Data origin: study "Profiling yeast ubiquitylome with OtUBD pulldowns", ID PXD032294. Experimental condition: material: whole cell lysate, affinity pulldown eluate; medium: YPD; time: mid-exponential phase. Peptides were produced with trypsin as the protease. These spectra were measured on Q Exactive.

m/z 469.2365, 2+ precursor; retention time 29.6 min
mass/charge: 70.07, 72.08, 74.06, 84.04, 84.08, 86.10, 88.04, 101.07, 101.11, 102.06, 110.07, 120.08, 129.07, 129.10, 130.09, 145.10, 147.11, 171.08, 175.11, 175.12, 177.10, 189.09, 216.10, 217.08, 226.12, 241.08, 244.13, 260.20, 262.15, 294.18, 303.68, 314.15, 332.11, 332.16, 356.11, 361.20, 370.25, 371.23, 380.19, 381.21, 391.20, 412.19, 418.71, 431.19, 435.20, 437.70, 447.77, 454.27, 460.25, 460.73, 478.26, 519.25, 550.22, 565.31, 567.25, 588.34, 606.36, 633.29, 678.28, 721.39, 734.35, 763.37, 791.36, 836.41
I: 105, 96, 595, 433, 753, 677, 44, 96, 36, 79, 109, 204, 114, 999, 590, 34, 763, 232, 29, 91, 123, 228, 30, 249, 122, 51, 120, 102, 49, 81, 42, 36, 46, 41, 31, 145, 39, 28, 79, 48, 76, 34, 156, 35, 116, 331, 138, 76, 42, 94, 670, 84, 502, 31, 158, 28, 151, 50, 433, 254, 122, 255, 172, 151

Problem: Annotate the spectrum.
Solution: 147.11 -> y1 +K; 294.18 -> y2 +F; 381.21 -> y3 +S; 478.26 -> y4 +P; 606.36 -> y5 +K; 303.68 -> y5++; 721.39 -> y6 +D; 361.20 -> y6++; 836.41 -> y7 +D; 418.71 -> y7++; 217.08 -> b2 +TD; 332.11 -> b3 +D; 791.36 -> b7; 129.10 -> y1-H2O; 130.09 -> y1-NH3; 460.25 -> y4-H2O; 588.34 -> y5-H2O; 74.06 -> a1; 189.09 -> a2; 244.13 -> internal-DK; 314.15 -> internal-PSF-H2O; 332.16 -> internal-PSF; 70.07 -> imm. P; 84.08 -> imm. K-NH3; 88.04 -> imm. D; 101.11 -> imm. K; 120.08 -> imm. F

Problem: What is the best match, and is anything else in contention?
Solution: TDDKPSFK
Chance of being right: 0.99
Other contenders: none